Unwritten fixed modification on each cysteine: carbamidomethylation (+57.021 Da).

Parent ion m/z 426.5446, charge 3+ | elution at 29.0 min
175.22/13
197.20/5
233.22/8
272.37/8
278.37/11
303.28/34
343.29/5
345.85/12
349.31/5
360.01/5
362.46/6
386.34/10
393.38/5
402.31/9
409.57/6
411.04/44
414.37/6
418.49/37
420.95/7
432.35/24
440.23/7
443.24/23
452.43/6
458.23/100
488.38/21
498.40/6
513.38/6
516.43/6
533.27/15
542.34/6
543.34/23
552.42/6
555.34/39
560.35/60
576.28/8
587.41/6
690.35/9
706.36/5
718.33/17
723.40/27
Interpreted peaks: y1 +R (175.22), y2 +K (303.28), y3 +E (432.35), y4 +Q (560.35), y5 +Y (723.40), y5²⁺ (362.46), y6²⁺ +P (411.04), b3 +GRE (343.29), b4 +D (458.23), b5 +P (555.34), b5²⁺ (278.37), b6 +Y (718.33), b8²⁺ +QE (488.38), b9²⁺ +K (552.42), y3-H2O (414.37), y4-H2O (542.34), y5-NH3 (706.36), b2-NH3 (197.20), b4-H2O (440.23), y4-NH3 or b9-H2O²⁺ (543.34)
Best candidate: GREDPYQEKR
Confidence: 99%
Close rivals: none
Monoisotopic mass: 1276.6160 Da
Mass error: -3.2 ppm
Backbone bonds with an ion: 7 of 9
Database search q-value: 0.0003
Protein match: Protein bassoon isoform X1 (BSN, A0ABM5FKL8)
Position in protein: 1248-1257
Taxon: Pogona vitticeps

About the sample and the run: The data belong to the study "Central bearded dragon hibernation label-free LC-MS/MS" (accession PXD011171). Material from Pogona vitticeps was analysed. Cleaved with trypsin. Instrument used: Orbitrap Fusion Lumos. Expect fragment mass errors of up to 0.5 m/z.